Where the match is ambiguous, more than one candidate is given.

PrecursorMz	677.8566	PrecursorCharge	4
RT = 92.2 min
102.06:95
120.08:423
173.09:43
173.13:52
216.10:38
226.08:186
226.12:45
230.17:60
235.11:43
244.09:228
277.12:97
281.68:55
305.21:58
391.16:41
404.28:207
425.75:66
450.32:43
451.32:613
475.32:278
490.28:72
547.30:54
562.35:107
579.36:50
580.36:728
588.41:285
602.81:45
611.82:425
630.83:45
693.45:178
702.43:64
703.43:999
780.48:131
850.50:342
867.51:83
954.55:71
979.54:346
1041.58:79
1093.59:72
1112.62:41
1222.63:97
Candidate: (tmtpro)-VALDFENEMATAASSSSLEK(tmtpro)
Probability correct: 0.99
Close rivals: none found
Modified residues: a TMTpro tag on the N-terminus and a TMTpro tag on K20
Monoisotopic mass: 2707.3872 Da
Error: +3.7 ppm
Share of listed intensity explained: 85%
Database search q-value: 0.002
Residues the ladder does not order: M9-A12
Fragment ions: 102.06: imm. E; 120.08: imm. F; 173.09: internal AT; 216.10: internal EN-CO; 226.08: internal EN-H2O; 244.09: internal EN; 277.12: internal FE; 281.68: y2-H2O++; 305.21: whole tag; 391.16: internal FEN; 404.28: b1; 451.32: y1; 475.32: b2; 562.35: y2-H2O; 580.36: y2; 588.41: b3; 693.45: y3; 703.43: b4; 780.48: y4; 850.50: b5; 867.51: y5; 954.55: y6; 979.54: b6; 1041.58: y7; 1093.59: b7; 1112.62: y8; 1222.63: b8

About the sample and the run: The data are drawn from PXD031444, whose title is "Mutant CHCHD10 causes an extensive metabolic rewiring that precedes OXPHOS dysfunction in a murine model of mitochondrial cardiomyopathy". Sample: Mus musculus. Recorded for this sample: material: heart. The proteins underwent trypsin digestion. Acquired on Orbitrap Fusion Lumos with HCD.